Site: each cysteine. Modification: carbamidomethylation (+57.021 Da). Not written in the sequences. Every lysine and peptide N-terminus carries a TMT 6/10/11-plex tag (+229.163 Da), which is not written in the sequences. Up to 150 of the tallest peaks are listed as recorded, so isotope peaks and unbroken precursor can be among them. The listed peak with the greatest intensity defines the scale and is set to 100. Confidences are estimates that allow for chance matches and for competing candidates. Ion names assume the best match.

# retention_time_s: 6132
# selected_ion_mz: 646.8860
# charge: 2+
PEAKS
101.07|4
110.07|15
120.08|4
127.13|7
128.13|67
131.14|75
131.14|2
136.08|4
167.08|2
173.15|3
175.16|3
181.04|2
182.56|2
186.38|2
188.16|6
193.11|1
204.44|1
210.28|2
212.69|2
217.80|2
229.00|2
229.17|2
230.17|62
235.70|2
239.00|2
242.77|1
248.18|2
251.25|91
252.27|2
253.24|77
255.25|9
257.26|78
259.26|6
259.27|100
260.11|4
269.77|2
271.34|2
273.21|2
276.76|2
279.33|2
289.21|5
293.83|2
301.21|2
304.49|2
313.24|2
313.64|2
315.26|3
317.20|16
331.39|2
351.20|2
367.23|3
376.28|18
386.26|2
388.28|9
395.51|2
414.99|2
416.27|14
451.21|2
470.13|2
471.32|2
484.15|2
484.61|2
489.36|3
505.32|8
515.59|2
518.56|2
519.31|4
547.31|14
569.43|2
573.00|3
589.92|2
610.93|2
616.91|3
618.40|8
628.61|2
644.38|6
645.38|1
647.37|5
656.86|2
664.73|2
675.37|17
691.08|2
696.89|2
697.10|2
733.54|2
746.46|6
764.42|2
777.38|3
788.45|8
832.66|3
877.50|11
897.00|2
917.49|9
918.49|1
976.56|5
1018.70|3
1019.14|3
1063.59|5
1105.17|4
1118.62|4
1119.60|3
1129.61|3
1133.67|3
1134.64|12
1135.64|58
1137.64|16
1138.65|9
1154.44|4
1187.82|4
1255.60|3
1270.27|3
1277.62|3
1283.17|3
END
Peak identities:
* 376.28 = y1
* 505.32 = y2
* 618.40 = y3
* 746.46 = y4
* 877.50 = y5
* 976.56 = y6
* 317.20 = b1
* 416.27 = b2
* 547.31 = b3
* 675.37 = b4
* 788.45 = b5
* 917.49 = b6
* 289.21 = a1
* 388.28 = a2
* 519.31 = a3
* 647.37 = a4
* 101.07 = Q immonium
* 230.17 = tag ion
* 127.13 = tag reporter
* 128.13 = tag reporter
* 131.14 = tag reporter
* 131.14 = tag reporter
* 918.49 = b6 iso1
Suggested sequence: SVMQLEK
P(correct): 99%
Modified residues: only the fixed ones; Precursor mass error: -0.1 ppm; Backbone bonds with an ion: 6 of 6; Precursor neutral mass: 1291.757 Da; Residues whose order the peaks leave open: none

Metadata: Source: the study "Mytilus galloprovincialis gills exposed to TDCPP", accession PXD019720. The sample was taken from Mytilus galloprovincialis. Sample conditions: run type: fraction series; material: gills; mixed conditions: control, solvent control (acetone) and TDCPP 10 µg/L at 7 and 28 days; extract: high pH reversed-phase peptide fraction; fraction: fraction 5. Protein cleavage by trypsin. Recorded on LTQ Orbitrap Elite.